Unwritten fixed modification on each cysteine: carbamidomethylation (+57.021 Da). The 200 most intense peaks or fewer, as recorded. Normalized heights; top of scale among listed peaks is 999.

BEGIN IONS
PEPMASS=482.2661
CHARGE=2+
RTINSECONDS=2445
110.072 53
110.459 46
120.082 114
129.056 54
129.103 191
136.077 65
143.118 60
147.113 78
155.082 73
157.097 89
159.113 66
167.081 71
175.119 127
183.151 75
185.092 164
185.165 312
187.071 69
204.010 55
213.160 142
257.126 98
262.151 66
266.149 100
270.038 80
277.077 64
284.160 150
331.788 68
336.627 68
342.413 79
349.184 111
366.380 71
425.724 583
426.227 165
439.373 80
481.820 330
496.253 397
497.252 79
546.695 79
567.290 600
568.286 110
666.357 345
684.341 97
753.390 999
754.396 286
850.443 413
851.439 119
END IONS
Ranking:
1. IPSVAFSSR (99%)
Formula: C43H70N12O13
Calculated mass: 962.5185 Da
Cleavages seen: 8 of 8
Peak assignments: 753.390 y7 | 567.290 y5 | 425.724 y8^2 | 850.443 y8 | 496.253 y4 | 666.357 y6 | 754.396 y7 iso1 | 426.227 y8^2 iso1 | 185.092 int. PS | 284.160 int. PSV | 175.119 y1 | 851.439 y8 iso1 | 120.082 F immonium | 349.184 y3 | 266.149 int. PSV-H2O | 157.097 int. PS-CO | 497.252 y4 iso1 | 183.151 a2 | 167.081 int. PS-H2O | 262.151 y2

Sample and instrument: Sampled organism(s): Homo sapiens. Fragment ions were generated by HCD.